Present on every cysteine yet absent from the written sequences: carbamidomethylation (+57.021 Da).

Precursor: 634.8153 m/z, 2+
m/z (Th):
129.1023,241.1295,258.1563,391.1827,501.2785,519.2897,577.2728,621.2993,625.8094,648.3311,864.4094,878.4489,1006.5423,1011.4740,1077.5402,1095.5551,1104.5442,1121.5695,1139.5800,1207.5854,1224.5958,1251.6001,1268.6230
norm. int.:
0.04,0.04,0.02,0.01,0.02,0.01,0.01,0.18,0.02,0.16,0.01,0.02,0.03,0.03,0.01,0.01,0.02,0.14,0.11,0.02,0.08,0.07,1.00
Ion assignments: y3 +KDE 391.1827; y5 +TR 648.3311; y7 +TD 864.4094; y8 +F 1011.4740; b2 +TR 258.1563; b5 +FTD 621.2993; b7 +TR 878.4489; b8 +K 1006.5423; b9 +D 1121.5695; b2-NH3 241.1295; b9-NH3 1104.5442; prec-H2O 2+ 625.8094; prec 1268.6230; internal DTRK 501.2785
Plausible peptides:
* TRFTDTRKDE, probability 99%
Mods: none; Explained intensity: 82%; Bonds covered: 6 of 9; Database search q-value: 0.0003; Source protein: Elongation factor 2 (EEF2, P13639); Position in protein: 54-63; Protein's organism: Homo sapiens; Precursor neutral mass: 1267.616 Da

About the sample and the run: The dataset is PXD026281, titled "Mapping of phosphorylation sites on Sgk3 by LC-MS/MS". The origin of the sample is Homo sapiens. The study maps phosphorylation sites on recombinant human Sgk3 kinase purified from two expression hosts, insect Sf9 cells and human HEK 293T cells, to check stimulation loop, turn motif and hydrophobic motif phosphorylation. Each purified protein was digested with GluC and analysed by LC-MS/MS. Experimental condition: strain: HEK 293T cells (expression host); material: purified recombinant Sgk3 protein; extract: GluC digest. The proteins underwent Glu-C digestion. Acquisition instrument: Q Exactive. Note that fragments of known charge are reported as if singly charged.